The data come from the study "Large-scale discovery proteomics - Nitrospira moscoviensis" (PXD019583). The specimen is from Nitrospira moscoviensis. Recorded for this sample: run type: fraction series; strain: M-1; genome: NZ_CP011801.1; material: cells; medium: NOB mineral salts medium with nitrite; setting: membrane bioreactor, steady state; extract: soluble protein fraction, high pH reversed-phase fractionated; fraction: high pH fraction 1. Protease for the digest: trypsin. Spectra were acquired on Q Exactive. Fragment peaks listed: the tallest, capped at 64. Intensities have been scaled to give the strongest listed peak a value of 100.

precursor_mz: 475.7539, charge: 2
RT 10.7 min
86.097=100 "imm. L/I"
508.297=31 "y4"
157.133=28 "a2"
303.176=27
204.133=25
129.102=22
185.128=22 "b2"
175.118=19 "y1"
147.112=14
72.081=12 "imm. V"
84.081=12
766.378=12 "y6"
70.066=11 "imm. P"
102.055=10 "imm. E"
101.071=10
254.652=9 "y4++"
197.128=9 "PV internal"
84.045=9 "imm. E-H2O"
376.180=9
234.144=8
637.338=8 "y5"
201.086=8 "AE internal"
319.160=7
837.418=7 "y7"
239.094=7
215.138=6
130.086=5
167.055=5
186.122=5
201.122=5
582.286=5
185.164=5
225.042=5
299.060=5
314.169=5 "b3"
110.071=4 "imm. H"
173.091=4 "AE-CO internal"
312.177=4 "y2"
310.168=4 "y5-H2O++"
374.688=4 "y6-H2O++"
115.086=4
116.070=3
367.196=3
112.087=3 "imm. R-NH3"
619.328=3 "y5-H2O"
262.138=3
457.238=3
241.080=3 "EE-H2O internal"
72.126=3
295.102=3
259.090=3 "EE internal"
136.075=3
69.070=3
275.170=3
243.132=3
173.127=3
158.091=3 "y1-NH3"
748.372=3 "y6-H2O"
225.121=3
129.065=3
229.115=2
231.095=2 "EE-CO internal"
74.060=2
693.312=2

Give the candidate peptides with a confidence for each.
LAEEPVHR
Certainty: near certain

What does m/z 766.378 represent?
m/z 766.378 is labelled y6, which refers to the last 6 residues (EEPVHR), charge 1+.